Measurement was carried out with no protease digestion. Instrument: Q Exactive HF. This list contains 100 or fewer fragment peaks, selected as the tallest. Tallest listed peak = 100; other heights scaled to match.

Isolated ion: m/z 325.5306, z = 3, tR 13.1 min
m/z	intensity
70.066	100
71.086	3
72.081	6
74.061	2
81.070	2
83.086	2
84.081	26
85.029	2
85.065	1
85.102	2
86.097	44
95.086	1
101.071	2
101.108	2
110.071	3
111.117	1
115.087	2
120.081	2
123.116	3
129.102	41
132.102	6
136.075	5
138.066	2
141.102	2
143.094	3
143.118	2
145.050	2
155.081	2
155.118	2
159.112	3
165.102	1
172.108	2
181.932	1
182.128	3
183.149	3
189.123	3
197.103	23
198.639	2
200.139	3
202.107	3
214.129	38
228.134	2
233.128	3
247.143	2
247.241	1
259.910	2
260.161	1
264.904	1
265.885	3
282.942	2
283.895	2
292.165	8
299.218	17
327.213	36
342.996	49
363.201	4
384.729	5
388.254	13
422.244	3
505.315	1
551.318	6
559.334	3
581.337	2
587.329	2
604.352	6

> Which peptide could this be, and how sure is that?
GRLPYKAGL - firm

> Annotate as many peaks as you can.
70.07 P immonium, 84.08 K-NH3 immonium, 86.10 L/I immonium, 101.11 K immonium, 132.10 y(1)+, 136.08 Y immonium, 189.12 y(2)+, 197.10 b(2)-NH3+, 200.14 internal KA, 214.13 b(2)+, 260.16 y(3)+, 292.17 internal YK, 299.22 a(3)+, 327.21 b(3)+, 363.20 internal YKA, 384.73 b(7)-H2O++, 388.25 y(4)+, 422.24 b(8)++, 551.32 y(5)+, 559.33 a(5)+, 587.33 b(5)+

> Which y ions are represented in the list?
y1, y2, y3, y4 and y5.

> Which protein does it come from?
Arf-GAP with Rho-GAP domain, ANK repeat and PH domain-containing protein 1 (ARAP1, Q96P48), residues 866 to 874.

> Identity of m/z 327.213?
m/z 327.213 is labelled b(3)+, which refers to the first 3 residues (GRL), charge 1+.